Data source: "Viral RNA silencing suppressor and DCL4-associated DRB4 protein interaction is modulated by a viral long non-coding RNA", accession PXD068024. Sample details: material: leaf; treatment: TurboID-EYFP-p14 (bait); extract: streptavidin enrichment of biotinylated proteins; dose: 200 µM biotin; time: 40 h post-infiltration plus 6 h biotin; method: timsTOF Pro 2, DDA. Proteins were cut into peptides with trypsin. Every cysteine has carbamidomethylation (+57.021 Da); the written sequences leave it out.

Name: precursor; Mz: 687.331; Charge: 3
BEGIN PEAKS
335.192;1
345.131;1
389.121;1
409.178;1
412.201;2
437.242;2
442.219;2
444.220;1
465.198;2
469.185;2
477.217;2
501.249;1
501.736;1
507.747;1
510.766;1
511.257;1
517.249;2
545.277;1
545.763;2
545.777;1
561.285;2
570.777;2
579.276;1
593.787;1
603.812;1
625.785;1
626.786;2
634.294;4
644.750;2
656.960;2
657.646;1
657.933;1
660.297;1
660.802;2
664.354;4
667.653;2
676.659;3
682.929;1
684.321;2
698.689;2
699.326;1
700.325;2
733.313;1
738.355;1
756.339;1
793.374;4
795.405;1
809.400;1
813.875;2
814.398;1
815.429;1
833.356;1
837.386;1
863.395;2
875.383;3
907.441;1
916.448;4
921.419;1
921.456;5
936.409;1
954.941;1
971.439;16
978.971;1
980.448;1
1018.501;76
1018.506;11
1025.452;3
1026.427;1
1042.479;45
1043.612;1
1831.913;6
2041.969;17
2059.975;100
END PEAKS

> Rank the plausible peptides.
{"NNSKPLSDDAPQEDLTSTK": 0.99}

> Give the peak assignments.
{"parent": 2059.975, "b10": 1042.479, "b9": 971.439, "y9": 1018.506, "y17": 1831.913, "y8": 921.456, "y17^2": 916.448, "b12^2": 634.294, "y6": 664.354, "b10-17": 1025.452, "b16^2": 863.395, "y12^2+i": 660.802, "b9-18^2": 477.217, "internal PQEDLT": 684.321, "y3": 335.192, "y9-17^2": 501.249, "y11-18^2": 593.787, "b4": 444.220, "y17-18^2": 907.441, "y10^2": 545.277, "y10^2+i": 545.777, "y12^2": 660.297, "b14^2": 756.339, "b12-17^2": 625.785}

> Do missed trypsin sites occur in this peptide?
There are none.

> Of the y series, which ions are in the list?
y3, y6, y8, y9, y10, y12 and y17.